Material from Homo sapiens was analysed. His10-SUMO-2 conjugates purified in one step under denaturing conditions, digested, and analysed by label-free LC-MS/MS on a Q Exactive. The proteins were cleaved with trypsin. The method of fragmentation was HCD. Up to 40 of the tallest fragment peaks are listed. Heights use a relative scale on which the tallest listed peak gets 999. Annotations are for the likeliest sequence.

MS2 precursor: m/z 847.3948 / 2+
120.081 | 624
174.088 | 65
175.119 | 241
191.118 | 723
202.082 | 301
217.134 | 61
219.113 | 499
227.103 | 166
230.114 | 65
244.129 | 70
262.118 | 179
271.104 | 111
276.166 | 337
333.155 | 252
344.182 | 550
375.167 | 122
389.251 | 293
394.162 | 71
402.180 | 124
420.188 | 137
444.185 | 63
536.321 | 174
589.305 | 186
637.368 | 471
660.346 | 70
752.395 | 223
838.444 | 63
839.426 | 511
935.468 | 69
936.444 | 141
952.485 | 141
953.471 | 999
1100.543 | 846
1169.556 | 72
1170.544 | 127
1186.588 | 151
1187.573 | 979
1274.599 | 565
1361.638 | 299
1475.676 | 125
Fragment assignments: imm. F = 120.081, internal-NS-CO = 174.088, y(1) = 175.119, a(2) = 191.118, internal-NS = 202.082, b(2) = 219.113, internal-FN = 262.118, y(2) = 276.166, b(3) = 333.155, y(3) = 389.251, b(4)-H2O = 402.180, b(4) = 420.188, y(4) = 536.321, y(5) = 637.368, y(6) = 752.395, y(7) = 839.426, y(8)-H2O = 935.468, y(8)-NH3 = 936.444, y(8) = 953.471, y(9) = 1100.543, y(10)-H2O = 1169.556, y(10)-NH3 = 1170.544, y(10) = 1187.573, y(11) = 1274.599, y(12) = 1361.638, y(13) = 1475.676
Peptide call: AFNSSSFNSN(deam)TFLTR
Reliability: high, 99%
Backbone bonds with an ion: 13 of 14 | Protein match: Ran GTPase-activating protein 1 (RANGAP1, P46060) | Location: 501-515 | Taxon: Homo sapiens | Measured neutral mass: 1692.775 Da